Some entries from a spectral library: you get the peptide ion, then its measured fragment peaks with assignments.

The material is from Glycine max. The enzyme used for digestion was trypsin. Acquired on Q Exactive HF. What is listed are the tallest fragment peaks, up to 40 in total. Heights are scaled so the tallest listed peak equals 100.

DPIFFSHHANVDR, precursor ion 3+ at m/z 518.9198
m/z 110.07 (73) [Imm-H]
m/z 120.08 (69) [Imm-F]
m/z 125.07 (10)
m/z 129.10 (19)
m/z 136.08 (63)
m/z 145.10 (14)
m/z 147.11 (10)
m/z 167.08 (12)
m/z 173.09 (16)
m/z 175.12 (78) [y1]
m/z 183.15 (36) [int. PI-CO]
m/z 185.09 (82) [a2]
m/z 185.16 (18)
m/z 196.06 (22)
m/z 197.10 (11) [int. SH-CO]
m/z 211.14 (12) [int. PI]
m/z 213.09 (63) [b2]
m/z 225.10 (24) [int. SH]
m/z 233.16 (16) [int. IF-CO]
m/z 261.16 (13) [int. IF]
m/z 267.15 (21)
m/z 272.17 (14)
m/z 291.13 (9)
m/z 326.17 (20) [b3]
m/z 356.18 (15) [y6(2+)]
m/z 372.16 (10)
m/z 424.71 (13) [y7(2+)]
m/z 468.23 (12) [y8(2+)]
m/z 503.26 (28) [y4]
m/z 541.76 (19) [y9(2+)]
m/z 574.29 (89) [y5]
m/z 606.34 (16)
m/z 615.30 (21) [y10(2+)]
m/z 703.39 (63)
m/z 711.35 (100) [y6]
m/z 824.35 (13)
m/z 848.41 (14) [y7]
m/z 866.45 (14)
m/z 935.44 (25) [y8]
m/z 1082.51 (11) [y9]
ID confidence: 0.99

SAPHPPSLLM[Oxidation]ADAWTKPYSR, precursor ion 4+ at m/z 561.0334
m/z 155.08 (14)
m/z 157.13 (14)
m/z 159.08 (26) [b2]
m/z 159.09 (46) [Imm-W]
m/z 166.06 (17)
m/z 169.13 (22)
m/z 173.09 (24)
m/z 175.12 (18) [y1]
m/z 180.10 (13)
m/z 185.16 (9)
m/z 187.07 (10) [int. AD]
m/z 197.13 (16)
m/z 201.09 (28)
m/z 201.12 (13) [int. SL]
m/z 207.13 (19) [int. PH-CO]
m/z 219.08 (10) [int. M[Oxidation]A]
m/z 235.12 (49) [int. PH]
m/z 244.16 (18)
m/z 276.06 (12)
m/z 282.15 (10) [int. PPS]
m/z 319.16 (27)
m/z 367.23 (9)
m/z 393.19 (21) [b4]
m/z 395.23 (13) [int. PPSL]
m/z 522.27 (100) [y4]
m/z 597.80 (11) [y10(2+)]
m/z 629.34 (10) [int. PHPPSL]
m/z 648.29 (9)
m/z 650.36 (25) [y5]
m/z 674.32 (18) [b7]
m/z 708.37 (10)
m/z 751.41 (54) [y6]
m/z 769.40 (9) [b8-H2O]
m/z 787.41 (36) [b8]
m/z 900.50 (11) [b9]
m/z 925.47 (9)
m/z 937.49 (22) [y7]
m/z 1008.52 (12) [y8]
m/z 1123.55 (12) [y9]
m/z 1137.54 (12)
ID confidence: 0.99